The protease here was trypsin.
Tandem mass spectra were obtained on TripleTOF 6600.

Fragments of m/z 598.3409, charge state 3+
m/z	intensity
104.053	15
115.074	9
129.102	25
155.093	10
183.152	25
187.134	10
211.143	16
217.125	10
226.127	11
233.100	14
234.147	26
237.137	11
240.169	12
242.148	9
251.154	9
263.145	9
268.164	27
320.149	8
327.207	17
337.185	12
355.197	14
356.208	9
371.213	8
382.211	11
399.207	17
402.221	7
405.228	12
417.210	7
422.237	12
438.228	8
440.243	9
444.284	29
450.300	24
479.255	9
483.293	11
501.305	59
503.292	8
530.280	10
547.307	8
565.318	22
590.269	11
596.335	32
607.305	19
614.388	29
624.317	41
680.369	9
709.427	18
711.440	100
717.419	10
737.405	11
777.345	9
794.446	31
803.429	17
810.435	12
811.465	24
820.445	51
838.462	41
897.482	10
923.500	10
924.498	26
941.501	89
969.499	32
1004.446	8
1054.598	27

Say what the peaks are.
234.147: y(2) +SK
444.284: y(4) +PL
501.305: y(5) +G
251.154: y(5)++
614.388: y(6) +L
711.440: y(7) +P
811.465: y(15)++
399.207: b(4)
624.317: b(6) +PQ
737.405: b(7) +I
838.462: b(8) +T
969.499: b(9) +M
129.102: y(1)-H2O
483.293: y(5)-H2O
242.148: y(5)-H2O++
607.305: b(6)-NH3
820.445: b(8)-H2O
371.213: a(4)
941.501: a(9)
211.143: int. IP
268.164: int. PLG
355.197: int. GPLS
104.053: imm(M)

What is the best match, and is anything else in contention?
NGARPQITMIPLGPLSK
Estimated confidence: 0.99